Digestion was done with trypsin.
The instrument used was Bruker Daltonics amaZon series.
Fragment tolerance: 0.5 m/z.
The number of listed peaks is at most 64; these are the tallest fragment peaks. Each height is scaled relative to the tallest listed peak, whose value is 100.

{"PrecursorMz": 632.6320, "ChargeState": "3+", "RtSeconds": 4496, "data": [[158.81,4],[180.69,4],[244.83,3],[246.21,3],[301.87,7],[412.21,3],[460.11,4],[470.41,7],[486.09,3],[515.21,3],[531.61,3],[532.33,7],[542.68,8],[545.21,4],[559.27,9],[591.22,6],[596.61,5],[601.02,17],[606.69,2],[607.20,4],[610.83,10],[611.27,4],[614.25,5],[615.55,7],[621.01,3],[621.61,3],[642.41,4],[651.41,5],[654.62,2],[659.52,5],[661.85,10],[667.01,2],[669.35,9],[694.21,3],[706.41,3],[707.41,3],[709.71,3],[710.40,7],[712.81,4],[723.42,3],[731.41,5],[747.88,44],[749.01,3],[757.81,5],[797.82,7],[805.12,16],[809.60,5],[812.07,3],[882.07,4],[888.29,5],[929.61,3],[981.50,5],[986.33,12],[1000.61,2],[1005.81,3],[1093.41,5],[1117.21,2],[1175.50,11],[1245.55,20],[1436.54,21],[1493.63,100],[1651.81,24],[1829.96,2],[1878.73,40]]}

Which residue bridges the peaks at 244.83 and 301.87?
The gap amounts to 57.04; the matching residue is glycine (G) at residue mass 57.02.

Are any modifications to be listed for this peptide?
No.

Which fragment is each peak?
244.83 [b2], 301.87 [b3], 460.11 [y4], 532.33 [y16(3+)], 542.68 [y10(2+)], 559.27 [y5], 606.69 [y12(2+)], 610.83 [b13-H2O(2+)], 642.41 [y13(2+)], 669.35 [b14(2+)], 709.71 [b15-H2O(2+)], 797.82 [y16(2+)], 1436.54 [b15], 1493.63 [y15 or b16], 1651.81 [y17]

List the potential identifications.
DEGTPLAGAHTGMVVGNNR, 0.99

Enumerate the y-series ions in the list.
y4, y5, y10, y12, y13, y16 and y17.

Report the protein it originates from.
DUF5666 domain-containing protein (dnm_004990, A0A975BFF6), residues 212 to 230.

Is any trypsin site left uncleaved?
No, none.